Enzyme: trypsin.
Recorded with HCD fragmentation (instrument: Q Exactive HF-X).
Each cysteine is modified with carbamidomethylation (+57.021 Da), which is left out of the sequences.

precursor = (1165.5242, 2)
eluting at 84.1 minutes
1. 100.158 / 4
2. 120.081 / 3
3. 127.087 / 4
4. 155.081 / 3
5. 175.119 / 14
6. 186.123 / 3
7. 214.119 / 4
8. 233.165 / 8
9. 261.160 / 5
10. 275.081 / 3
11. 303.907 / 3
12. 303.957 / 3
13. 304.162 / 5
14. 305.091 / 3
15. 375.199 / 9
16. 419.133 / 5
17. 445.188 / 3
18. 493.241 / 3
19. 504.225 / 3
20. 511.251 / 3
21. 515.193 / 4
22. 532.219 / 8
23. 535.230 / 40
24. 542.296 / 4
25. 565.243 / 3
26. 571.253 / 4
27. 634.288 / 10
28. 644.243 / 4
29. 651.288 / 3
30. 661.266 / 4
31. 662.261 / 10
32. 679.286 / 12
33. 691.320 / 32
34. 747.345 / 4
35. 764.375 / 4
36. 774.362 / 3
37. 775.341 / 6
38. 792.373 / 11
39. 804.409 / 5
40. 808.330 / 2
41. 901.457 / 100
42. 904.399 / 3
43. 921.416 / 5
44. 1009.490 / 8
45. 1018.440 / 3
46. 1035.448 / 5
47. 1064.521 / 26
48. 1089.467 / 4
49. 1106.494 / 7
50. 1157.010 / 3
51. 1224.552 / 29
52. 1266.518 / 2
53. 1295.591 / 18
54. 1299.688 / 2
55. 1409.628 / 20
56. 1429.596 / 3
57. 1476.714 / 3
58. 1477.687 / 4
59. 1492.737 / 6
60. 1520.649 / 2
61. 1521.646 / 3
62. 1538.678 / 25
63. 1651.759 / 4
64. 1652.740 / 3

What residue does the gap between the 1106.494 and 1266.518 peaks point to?
Delta = 160.024; match: cysteine (C) with carbamidomethylation (residue mass 160.031).

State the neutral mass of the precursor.
Evaluating 2 × (m/z − 1.00728) gives 2329.034 Da.

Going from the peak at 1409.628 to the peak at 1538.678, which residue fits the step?
A difference of 129.050 is observed; it matches glutamate (E), residue mass 129.043.

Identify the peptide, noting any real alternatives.
IFSGCNIENACYPLGVCAER
Certainty: 99%

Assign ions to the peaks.
120.081 → imm. F
175.119 → y1
233.165 → a2
261.160 → b2
275.081 → int CN
304.162 → y2
305.091 → int SGC
375.199 → y3
419.133 → int SGCN
445.188 → int GCNI
535.230 → y4
565.243 → b5
651.288 → a6
662.261 → b6-NH3
679.286 → b6
691.320 → y6
764.375 → a7
774.362 → b7-H2O
775.341 → b7-NH3
792.373 → b7
804.409 → y7
901.457 → y8
904.399 → b8-NH3
921.416 → b8
1018.440 → b9-NH3
1035.448 → b9
1064.521 → y9
1089.467 → b10-NH3
1106.494 → b10
1157.010 → precursor-NH3^2
1224.552 → y10
1266.518 → b11
1295.591 → y11
1409.628 → y12
1429.596 → b12
1520.649 → y13-H2O
1521.646 → y13-NH3
1538.678 → y13
1651.759 → y14